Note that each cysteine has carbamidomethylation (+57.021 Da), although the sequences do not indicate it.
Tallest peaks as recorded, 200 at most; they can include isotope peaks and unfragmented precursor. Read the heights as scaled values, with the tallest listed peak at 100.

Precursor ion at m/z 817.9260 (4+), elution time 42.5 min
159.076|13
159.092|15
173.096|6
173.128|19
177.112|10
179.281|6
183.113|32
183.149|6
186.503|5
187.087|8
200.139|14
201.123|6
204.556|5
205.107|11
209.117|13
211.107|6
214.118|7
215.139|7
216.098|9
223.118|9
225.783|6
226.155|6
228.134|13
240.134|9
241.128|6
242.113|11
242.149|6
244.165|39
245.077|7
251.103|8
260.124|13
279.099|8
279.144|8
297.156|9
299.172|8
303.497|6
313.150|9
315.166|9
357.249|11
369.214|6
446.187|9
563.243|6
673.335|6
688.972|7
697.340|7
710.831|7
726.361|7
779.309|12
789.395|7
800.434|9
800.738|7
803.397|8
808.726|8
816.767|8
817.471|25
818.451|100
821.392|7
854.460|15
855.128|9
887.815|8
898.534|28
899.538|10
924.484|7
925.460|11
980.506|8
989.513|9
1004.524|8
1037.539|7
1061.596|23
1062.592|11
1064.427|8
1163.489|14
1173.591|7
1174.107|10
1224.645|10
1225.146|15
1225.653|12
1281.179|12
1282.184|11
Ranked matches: {"TGTADYVITGSWSAKAAKEAAQYGTVNAVLPK": "90%"}
Modified residues: none; Theoretical neutral mass: 3267.6776 Da; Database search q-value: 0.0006; Species: Drosophila melanogaster
Interpreted peaks: 159.076 (b2); 159.092 (imm. W); 226.155 (y2-H2O); 242.113 (b3-H2O); 244.165 (y2); 260.124 (b3); 297.156 (int. TVN-H2O); 313.150 (b4-H2O); 315.166 (int. TVN); 357.249 (y3); 446.187 (b5); 803.397 (b8-H2O); 854.460 (y25(3+)); 898.534 (y9); 899.538 (y9+i); 1037.539 (y30(3+)); 1061.596 (y10); 1062.592 (y10+i); 1224.645 (y24(2+)); 1225.146 (y24(2+)+i); 1225.653 (y24(2+)+2i); 1281.179 (y25(2+))

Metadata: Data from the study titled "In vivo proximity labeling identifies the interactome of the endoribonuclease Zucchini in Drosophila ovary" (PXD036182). Material from Drosophila melanogaster was analysed. Conditions of this sample: material: ovary; extract: streptavidin-enriched biotinylated peptides. Peptides were generated by digestion with trypsin. For these measurements the instrument was Orbitrap Eclipse and fragmentation was done by HCD.